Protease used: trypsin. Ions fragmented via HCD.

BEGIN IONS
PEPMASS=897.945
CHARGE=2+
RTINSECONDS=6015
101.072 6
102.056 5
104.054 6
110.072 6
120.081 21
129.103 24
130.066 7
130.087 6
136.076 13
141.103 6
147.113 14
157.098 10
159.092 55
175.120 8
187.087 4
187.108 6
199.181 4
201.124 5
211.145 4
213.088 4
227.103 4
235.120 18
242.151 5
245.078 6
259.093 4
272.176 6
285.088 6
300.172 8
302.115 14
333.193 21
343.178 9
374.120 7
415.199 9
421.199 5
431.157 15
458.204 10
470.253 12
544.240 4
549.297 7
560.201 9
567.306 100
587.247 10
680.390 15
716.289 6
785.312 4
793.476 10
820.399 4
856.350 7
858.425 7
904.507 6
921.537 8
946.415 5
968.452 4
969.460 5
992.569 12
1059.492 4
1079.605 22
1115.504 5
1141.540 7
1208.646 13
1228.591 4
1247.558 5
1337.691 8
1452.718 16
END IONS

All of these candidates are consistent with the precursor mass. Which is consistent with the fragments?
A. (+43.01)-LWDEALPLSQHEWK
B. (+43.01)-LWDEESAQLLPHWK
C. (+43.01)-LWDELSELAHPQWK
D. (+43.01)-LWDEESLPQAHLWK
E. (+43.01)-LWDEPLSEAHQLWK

B
The b and y ions that match come to 9 for A, 19 for B, 9 for C, 12 for D and 9 for E.

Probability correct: 0.99
Peaks accounted for: 101.072 imm(Q), 102.056 imm(E), 110.072 imm(H), 129.103 a1, 130.087 y1-NH3, 147.113 y1, 157.098 b1, 159.092 imm(W), 211.145 internal LP, 235.120 internal PH, 242.151 internal QL, 245.078 internal DE, 259.093 internal EE, 302.115 internal WD, 333.193 y2, 343.178 b2, 374.120 internal DEE, 421.199 internal PHW, 431.157 internal WDE, 458.204 b3, 470.253 y3, 549.297 y4-H2O, 560.201 internal WDEE, 567.306 y4, 587.247 b4, 680.390 y5, 716.289 b5, 785.312 b6-H2O, 793.476 y6, 856.350 b7-H2O, 904.507 y7-NH3, 921.537 y7, 992.569 y8, 1079.605 y9, 1115.504 b9, 1208.646 y10, 1228.591 b10, 1337.691 y11, 1452.718 y12